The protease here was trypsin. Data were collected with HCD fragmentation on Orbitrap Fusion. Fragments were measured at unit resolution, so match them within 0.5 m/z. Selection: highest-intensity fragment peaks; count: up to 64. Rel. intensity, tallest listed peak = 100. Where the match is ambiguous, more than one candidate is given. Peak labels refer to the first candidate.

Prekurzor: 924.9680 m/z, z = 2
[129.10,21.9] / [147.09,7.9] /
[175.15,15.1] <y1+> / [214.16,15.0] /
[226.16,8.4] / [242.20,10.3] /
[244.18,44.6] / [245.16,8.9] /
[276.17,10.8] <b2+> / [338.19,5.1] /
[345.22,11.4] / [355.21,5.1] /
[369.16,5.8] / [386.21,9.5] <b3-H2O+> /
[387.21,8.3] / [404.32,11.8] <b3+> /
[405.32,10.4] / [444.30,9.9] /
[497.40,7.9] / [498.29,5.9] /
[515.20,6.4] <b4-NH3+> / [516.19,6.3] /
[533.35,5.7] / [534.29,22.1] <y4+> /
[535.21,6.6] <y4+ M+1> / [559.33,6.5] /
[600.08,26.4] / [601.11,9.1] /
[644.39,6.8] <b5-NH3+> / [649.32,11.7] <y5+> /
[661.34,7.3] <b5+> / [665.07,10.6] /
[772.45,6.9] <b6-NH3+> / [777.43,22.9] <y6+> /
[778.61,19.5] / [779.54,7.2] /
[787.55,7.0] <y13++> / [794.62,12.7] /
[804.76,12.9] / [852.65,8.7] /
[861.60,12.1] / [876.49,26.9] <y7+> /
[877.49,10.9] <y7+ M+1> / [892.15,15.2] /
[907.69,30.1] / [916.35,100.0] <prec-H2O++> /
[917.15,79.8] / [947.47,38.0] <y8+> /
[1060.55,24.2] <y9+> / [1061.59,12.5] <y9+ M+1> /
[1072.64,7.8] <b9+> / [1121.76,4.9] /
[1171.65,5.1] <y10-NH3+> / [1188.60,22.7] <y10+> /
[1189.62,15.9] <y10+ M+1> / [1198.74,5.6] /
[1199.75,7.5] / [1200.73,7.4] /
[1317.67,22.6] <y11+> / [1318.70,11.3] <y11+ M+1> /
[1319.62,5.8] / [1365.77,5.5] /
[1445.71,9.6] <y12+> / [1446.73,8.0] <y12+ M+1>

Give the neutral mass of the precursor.
Computed: 1847.921 Da. Method: (m/z − 1.00728) × 2.

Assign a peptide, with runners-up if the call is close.
KFQQEQLAVQDEMVR, probability 99%

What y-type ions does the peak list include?
y1, y4, y5, y6, y7, y8, y9, y10, y11, y12 and y13.

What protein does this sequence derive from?
MICOS complex subunit Mic25 (Chchd6, Q91VN4), residues 127 to 141.

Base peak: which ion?
Assignment for m/z 916.35: prec-H2O++, i.e. the whole peptide after loss of water.